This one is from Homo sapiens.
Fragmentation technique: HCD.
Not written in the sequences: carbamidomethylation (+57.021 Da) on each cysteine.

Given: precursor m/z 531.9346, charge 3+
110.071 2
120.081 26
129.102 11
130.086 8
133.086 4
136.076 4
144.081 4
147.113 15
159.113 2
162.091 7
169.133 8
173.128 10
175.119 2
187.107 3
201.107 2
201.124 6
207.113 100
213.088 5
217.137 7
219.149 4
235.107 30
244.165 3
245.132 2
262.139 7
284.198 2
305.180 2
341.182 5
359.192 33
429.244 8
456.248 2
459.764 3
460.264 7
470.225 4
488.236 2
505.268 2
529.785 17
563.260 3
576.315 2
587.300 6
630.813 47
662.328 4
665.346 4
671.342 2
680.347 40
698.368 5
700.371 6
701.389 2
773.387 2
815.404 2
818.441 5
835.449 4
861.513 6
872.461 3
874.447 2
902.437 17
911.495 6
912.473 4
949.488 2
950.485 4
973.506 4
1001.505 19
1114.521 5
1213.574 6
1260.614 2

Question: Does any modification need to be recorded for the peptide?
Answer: None.

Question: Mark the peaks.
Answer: 147.113 [y1 +K]; 262.139 [y2 +D]; 359.192 [y3 +P]; 488.236 [y4 +E]; 698.368 [y6 +PL]; 911.495 [y8 +GR]; 456.248 [y8++]; 529.785 [y9++ +F]; 587.300 [y10++ +D]; 1260.614 [y11 +S]; 630.813 [y11++]; 680.347 [y12++ +V]; 235.107 [b2 +SF]; 129.102 [y1-H2O]; 130.086 [y1-NH3]; 341.182 [y3-H2O]; 470.225 [y4-H2O]; 671.342 [y12-H2O++]; 207.113 [a2]; 159.113 [int. VS-CO]; 187.107 [int. VS]; 213.088 [int. PD]; 120.081 [imm F]

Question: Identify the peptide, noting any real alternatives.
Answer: SFVSDFGRPLEPDK - 99%

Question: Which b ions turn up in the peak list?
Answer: b2.

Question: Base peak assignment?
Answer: m/z 207.113 represents a2, namely the first 2 residues (SF), charge 1+, minus CO.

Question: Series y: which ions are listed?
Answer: y1, y2, y3, y4, y6, y8, y9, y10, y11 and y12.

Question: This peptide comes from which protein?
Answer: Melanocortin-2 receptor accessory protein 2 (MRAP2, Q96G30), residues 89 to 102.